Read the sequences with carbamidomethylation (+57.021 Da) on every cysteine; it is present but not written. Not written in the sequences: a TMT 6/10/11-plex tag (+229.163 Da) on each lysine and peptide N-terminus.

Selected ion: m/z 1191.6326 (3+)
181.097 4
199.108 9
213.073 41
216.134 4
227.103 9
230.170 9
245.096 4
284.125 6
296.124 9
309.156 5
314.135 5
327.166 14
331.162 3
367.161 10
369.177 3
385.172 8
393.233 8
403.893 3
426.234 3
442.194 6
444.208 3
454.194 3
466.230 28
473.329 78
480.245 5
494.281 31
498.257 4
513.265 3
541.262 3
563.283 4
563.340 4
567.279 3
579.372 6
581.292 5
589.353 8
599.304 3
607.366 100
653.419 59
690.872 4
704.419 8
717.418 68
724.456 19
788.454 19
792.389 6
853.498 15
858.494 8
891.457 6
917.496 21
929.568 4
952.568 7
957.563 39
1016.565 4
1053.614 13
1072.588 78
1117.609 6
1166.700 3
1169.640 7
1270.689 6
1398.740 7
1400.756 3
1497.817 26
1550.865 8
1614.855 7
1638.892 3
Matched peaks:
473.33,y(2)+
717.42,y(4)+
788.45,y(5)+
917.50,y(6)+
1016.57,y(7)+
1117.61,y(8)+
1614.86,y(13)+
393.23,b(1)+
494.28,b(2)+
607.37,b(3)+
704.42,b(4)+
858.49,b(6)+
957.56,b(7)+
1072.59,b(8)+
1169.64,b(9)+
1270.69,b(10)+
1398.74,b(11)+
1497.82,b(12)+
653.42,y(4)-CH4SO+
724.46,y(5)-CH4SO+
853.50,y(6)-CH4SO+
952.57,y(7)-CH4SO+
1053.61,y(8)-CH4SO+
1166.70,y(9)-CH4SO+
1550.87,y(13)-CH4SO+
589.35,b(3)-H2O+
579.37,a(3)+
929.57,a(7)+
181.10,internal PT-H2O
199.11,internal PT
227.10,internal PE
245.10,internal PM[Oxidation]
284.13,internal PEG
296.12,internal DPT-H2O
309.16,internal PTQ-H2O
314.14,internal DPT
327.17,internal PTQ
369.18,internal PGVD
385.17,internal PEGT
426.23,internal PTQV
442.19,internal DPTQ
466.23,internal PPGVD
498.26,internal PEGTL
513.27,internal PTQVS
563.28,internal PPGVDP
567.28,internal PGVDPT
599.30,internal PEGTLT
230.17,cleaved tag
What it could be:
1. YTLPPGVDPTQVSSSLSPEGTLTVEAPM[Oxidation]PK: very high
Mods: oxidation on M28
Elemental formula: C153[13C]8H260N34[15N]2O52S
Calculated mass: 3571.8737 Da
Explained intensity: 88%
Bonds covered: 18 of 29
Source protein: Heat shock protein beta-1 (HSPB1, P04792)
Location: 142-171
Taxon: Homo sapiens
Observed mass: 3571.876 Da

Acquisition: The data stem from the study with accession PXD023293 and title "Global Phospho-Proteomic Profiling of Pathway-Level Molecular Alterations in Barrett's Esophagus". Sampled organism(s): Homo sapiens. Conditions of this sample: material: esophageal biopsy; multiplexed: Barrett's esophagus, paired adjacent normal and non-Barrett's control biopsies. The proteins had been digested by trypsin. Analysis was carried out on Q Exactive HF-X. The software merged each recognised isotope cluster into one peak at charge 1.